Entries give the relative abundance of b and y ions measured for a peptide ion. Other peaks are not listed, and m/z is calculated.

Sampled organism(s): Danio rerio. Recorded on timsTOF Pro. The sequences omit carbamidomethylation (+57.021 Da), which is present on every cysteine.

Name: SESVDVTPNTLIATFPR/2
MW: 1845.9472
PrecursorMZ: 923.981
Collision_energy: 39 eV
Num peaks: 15
272.172 46 y2
304.114 61 b3
403.182 26 b4
419.240 42 y3
518.209 56 b5
520.288 38 y4
591.325 39 y5
617.278 68 b6
704.409 25 y6
718.325 90 b7
815.378 71 b8
918.541 35 y8
1129.636 100 y10
1230.684 31 y11
1256.637 12 b12

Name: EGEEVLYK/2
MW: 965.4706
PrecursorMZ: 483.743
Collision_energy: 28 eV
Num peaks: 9
310.176 65 y2
316.114 15 b3
423.260 100 y3
445.157 25 b4
522.329 38 y4
544.225 15 b5
651.371 15 y5
780.414 31 y6
837.435 20 y7

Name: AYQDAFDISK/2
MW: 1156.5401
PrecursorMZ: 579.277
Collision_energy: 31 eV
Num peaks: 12
234.145 18 y2
235.108 8 b2
347.229 81 y3
363.166 7 b3
462.256 68 y4
478.193 9 b4
549.230 17 b5
609.324 39 y5
680.361 74 y6
795.388 100 y7
811.326 11 b7
923.447 40 y8

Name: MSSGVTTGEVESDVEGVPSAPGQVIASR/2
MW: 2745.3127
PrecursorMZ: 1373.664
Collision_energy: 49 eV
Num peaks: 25
262.151 65 y2
333.188 32 y3
363.133 72 b4
446.272 31 y4
462.202 19 b5
545.341 27 y5
563.249 52 b6
664.297 41 b7
673.399 21 y6
730.421 22 y7
827.473 88 y8
850.361 19 b9
898.510 59 y9
949.430 30 b10
985.543 17 y10
1078.472 28 b11
1082.595 100 y11
1181.664 16 y12
1238.685 23 y13
1280.531 16 b13
1367.728 9 y14
1379.599 18 b14
1466.796 22 y15
1508.642 22 b15
1664.732 53 b17

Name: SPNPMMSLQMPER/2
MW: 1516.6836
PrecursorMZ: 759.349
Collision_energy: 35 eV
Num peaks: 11
304.162 26 y2
401.214 61 y3
527.228 36 b5
532.255 70 y4
658.269 63 b6
660.313 33 y5
745.301 80 b7
773.397 49 y6
860.429 70 y7
991.470 36 y8
1219.563 100 y10

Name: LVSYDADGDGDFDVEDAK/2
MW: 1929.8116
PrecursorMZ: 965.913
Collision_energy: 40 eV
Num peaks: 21
300.192 42 b3
333.177 97 y3
462.219 31 y4
463.255 100 b4
561.288 16 y5
578.282 18 b5
649.319 68 b6
676.315 66 y6
764.346 73 b7
823.383 55 y7
936.395 18 b9
938.410 31 y8
995.432 16 y9
1108.443 69 b11
1110.459 18 y10
1167.480 44 y11
1255.511 66 b12
1282.507 21 y12
1353.544 40 y13
1468.571 60 y14
1469.607 16 b14

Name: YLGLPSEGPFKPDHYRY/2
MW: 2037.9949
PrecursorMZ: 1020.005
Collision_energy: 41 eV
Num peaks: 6
277.155 79 b2
334.176 100 b3
447.260 21 b4
638.305 47 y4
850.384 37 y6
1279.622 16 y10

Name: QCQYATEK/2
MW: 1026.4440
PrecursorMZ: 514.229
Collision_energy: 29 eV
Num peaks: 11
276.155 43 y2
289.096 38 b2
377.203 100 y3
417.155 9 b3
448.240 74 y4
580.218 12 b4
611.304 46 y5
651.256 9 b5
739.362 64 y6
881.346 50 b7
899.393 66 y7

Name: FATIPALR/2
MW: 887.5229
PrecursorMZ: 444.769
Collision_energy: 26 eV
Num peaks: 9
219.113 2 b2
288.203 5 y2
320.160 7 b3
359.240 6 y3
433.245 1 b4
456.293 100 y4
569.377 13 y5
670.425 50 y6
741.462 16 y7

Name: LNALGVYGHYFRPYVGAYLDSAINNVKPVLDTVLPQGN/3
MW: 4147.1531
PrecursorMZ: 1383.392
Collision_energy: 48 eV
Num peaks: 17
299.171 36 b3
415.194 100 y4
528.278 27 y5
627.346 26 y6
728.394 37 y7
731.409 18 b7
875.957 58 b15 2+
925.489 18 b9
956.505 27 y9
1021.518 23 b18 2+
1135.573 44 b20 2+
1135.605 65 y21 2+
1152.626 42 y11
1379.227 35 y26 2+
1385.193 39 b25 2+
1434.727 34 b26 2+
1498.775 23 b27 2+

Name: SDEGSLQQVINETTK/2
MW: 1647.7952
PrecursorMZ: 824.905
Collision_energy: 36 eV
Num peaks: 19
248.160 16 y2
332.109 45 b3
349.208 25 y3
389.130 32 b4
476.162 99 b5
478.251 38 y4
589.246 100 b6
592.294 71 y5
705.378 46 y6
717.305 27 b7
804.446 29 y7
845.364 18 b8
932.505 30 y8
944.432 20 b9
1057.516 12 b10
1060.563 22 y9
1173.647 24 y10
1260.679 23 y11
1300.602 13 b12